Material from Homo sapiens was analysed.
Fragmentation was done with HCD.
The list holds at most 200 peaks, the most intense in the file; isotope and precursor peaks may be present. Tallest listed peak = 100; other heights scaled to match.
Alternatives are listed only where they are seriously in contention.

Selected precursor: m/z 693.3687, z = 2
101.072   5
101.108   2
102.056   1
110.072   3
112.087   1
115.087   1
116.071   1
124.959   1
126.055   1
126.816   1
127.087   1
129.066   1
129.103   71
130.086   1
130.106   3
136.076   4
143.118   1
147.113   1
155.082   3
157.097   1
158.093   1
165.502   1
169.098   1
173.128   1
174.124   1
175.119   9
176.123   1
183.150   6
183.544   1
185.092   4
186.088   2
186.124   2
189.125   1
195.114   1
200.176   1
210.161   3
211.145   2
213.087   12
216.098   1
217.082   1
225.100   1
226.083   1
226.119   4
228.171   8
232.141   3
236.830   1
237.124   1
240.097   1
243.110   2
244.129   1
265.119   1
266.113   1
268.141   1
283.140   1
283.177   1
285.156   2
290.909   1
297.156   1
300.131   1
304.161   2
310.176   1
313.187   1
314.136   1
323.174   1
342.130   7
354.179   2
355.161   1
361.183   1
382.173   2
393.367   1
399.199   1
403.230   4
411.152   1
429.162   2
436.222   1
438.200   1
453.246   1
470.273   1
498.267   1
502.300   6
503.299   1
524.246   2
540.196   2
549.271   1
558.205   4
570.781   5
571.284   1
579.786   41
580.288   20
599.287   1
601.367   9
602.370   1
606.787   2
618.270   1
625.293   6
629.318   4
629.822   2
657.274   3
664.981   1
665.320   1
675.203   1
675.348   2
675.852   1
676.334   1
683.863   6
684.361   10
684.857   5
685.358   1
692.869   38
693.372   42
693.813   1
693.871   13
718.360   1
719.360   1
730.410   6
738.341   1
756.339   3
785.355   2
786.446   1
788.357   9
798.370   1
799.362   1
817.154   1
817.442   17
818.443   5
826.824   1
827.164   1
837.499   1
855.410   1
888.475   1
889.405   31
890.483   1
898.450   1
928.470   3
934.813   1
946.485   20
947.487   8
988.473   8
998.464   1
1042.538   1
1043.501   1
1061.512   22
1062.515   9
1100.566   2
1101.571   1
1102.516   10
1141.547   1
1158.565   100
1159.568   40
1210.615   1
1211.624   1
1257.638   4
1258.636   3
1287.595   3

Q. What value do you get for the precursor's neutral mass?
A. 1384.723 Da, which is the difference m/z − 1.00728 multiplied by 2.

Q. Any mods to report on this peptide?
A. No, nothing to report.

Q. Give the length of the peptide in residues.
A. It contains 12 residues.

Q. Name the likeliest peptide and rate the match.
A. KVPDESEVVVER
Confidence: very strong

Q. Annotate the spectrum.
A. 101.108 (a1); 102.056 (imm E); 112.087 (imm R-NH3); 158.093 (y1-NH3); 175.119 (y1); 176.123 (y1 13C); 185.092 (int. PD-CO); 200.176 (a2); 210.161 (b2-H2O); 211.145 (b2-NH3); 213.087 (int. PD); 217.082 (int. ES); 228.171 (b2); 304.161 (y2); 342.130 (int. PDE); 403.230 (y3); 429.162 (int. PDES); 502.300 (y4); 503.299 (y4 13C); 558.205 (int. PDESE); 570.781 (y10-H2O++); 571.284 (y10-H2O++ 13C); 579.786 (y10++); 580.288 (y10++ 13C); 601.367 (y5); 602.370 (y5 13C); 629.318 (y11++); 629.822 (y11++ 13C); 657.274 (int. PDESEV); 684.361 (prec-H2O++); 684.857 (prec-H2O++ 13C); 685.358 (prec-H2O++ 13C2); 693.372 (prec++); 693.871 (prec++ 13C); 730.410 (y6); 817.442 (y7); 818.443 (y7 13C); 928.470 (y8-H2O); 946.485 (y8); 947.487 (y8 13C); 1043.501 (y9-H2O); 1061.512 (y9); 1062.515 (y9 13C); 1141.547 (y10-NH3); 1158.565 (y10); 1159.568 (y10 13C); 1257.638 (y11); 1258.636 (y11 13C)